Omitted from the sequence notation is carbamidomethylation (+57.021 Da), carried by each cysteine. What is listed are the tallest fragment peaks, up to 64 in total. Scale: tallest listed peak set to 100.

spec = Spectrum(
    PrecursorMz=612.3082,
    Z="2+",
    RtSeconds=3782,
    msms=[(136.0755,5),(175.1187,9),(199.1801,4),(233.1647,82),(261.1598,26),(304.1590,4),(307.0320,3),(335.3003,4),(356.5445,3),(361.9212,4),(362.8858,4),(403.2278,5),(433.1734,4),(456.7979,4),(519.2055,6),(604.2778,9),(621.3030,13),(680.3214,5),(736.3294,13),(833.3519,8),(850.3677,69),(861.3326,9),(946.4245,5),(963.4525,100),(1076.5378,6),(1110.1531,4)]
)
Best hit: FIINDW[+31.9898]VER 90%
Formula: C56H82N14O17
Monoisotopic mass: 1222.5982 Da
Explained intensity: 85%
Species: Mus musculus
Measured neutral mass: 1222.602 Da
Fragment annotation:
- 963.4525: y7+
- 233.1647: a2+
- 850.3677: y6+
- 261.1598: b2+
- 621.3030: y4+
- 736.3294: y5+
- 604.2778: y4-NH3+
- 175.1187: y1+
- 1076.5378: y8+
- 946.4245: y7-NH3+
- 403.2278: y3+
- 304.1590: y2+
- 433.1734: internal-DW[+31.9898]V

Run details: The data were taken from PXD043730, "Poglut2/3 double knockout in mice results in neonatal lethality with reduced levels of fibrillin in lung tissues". Derived from Mus musculus. enzyme=trypsin. Peptides were fragmented with HCD and the spectra were recorded on Q Exactive.